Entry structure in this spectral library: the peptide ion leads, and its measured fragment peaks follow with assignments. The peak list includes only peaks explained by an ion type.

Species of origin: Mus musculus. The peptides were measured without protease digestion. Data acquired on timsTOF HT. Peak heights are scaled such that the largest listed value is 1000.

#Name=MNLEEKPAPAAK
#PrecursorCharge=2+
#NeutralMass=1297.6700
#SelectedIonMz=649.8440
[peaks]
246.095;126 <b2>,357.177;230 <internal-NLE>,359.177;204 <b3>
386.238;132 <y4>,471.191;71 <b4-NH3>,488.216;72 <b4>
527.308;437 <y10++>,541.270;31 <b10++>,554.332;1000 <y6>
584.319;113 <y11++>,584.820;123 <y11++ 13C>,617.262;128 <b5>
682.419;66 <y7>,811.458;258 <y8>,922.505;69 <y9-H2O>
940.517;176 <y9>,1053.602;117 <y10>,1152.578;113 <b11>
Confidence in the match: very strong, 99%

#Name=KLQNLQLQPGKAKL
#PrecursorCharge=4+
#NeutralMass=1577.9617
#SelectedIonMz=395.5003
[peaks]
225.159;62 <b2-NH3>,307.209;157 <y6++>,354.215;327 <b6-H2O++>
370.244;284 <b3>,467.264;551 <b4-NH3>,474.787;52 <b8-H2O++>
482.307;164 <internal-PGKAK>,483.295;75 <b13+++>,516.348;148 <y5>
580.344;91 <b5-NH3>,597.373;91 <b5>,613.400;1000 <y6>
707.412;56 <b6-H2O>,708.400;65 <b6-NH3>,724.436;63 <b13++>
741.460;127 <y7>
Confidence in the match: very strong, 99%